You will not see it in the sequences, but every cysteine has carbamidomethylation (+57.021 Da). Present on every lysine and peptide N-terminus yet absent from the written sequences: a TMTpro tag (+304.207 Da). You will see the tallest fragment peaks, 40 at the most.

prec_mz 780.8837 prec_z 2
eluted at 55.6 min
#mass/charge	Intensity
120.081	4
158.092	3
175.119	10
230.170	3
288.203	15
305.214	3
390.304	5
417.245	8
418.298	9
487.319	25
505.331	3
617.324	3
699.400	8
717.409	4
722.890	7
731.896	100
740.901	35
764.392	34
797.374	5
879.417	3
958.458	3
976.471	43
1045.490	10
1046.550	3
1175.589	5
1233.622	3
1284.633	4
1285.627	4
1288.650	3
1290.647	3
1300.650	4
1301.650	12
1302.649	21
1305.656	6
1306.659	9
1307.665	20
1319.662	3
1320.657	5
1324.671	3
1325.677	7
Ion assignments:
y1 +R 175.119
y2 +L 288.203
y3 +E 417.245
y5 +AE 617.324
y6 +F 764.392
y7 +D 879.417
y8 +P 976.471
b1 +L 418.298
b4 +S[Phospho]PD 797.374
y1-17 158.092
y8-18 958.458
y9-98 1045.490
b2-98 487.319
b4-98 699.400
b7-98 1046.550
b8-98 1175.589
a1 390.304
precursor-98^2+ 731.896
imm F 120.081
tag ion 305.214
ID: LS[Phospho]PDFAEELR (99%)
Molecular formula: C60[13C]7H107N14[15N]2O24P
Calculated monoisotopic mass: 1559.7557 Da
Mass error: -1.8 ppm
Bond coverage: 8 of 9
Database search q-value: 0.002

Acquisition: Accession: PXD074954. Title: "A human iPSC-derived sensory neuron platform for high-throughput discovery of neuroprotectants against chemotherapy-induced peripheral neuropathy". Sample: Homo sapiens. Conditions of this sample: run type: fraction series; extract: Fe-NTA phosphopeptide enrichment; fraction: 20. The proteins underwent trypsin digestion. How were the spectra acquired? On Orbitrap Ascend, using HCD.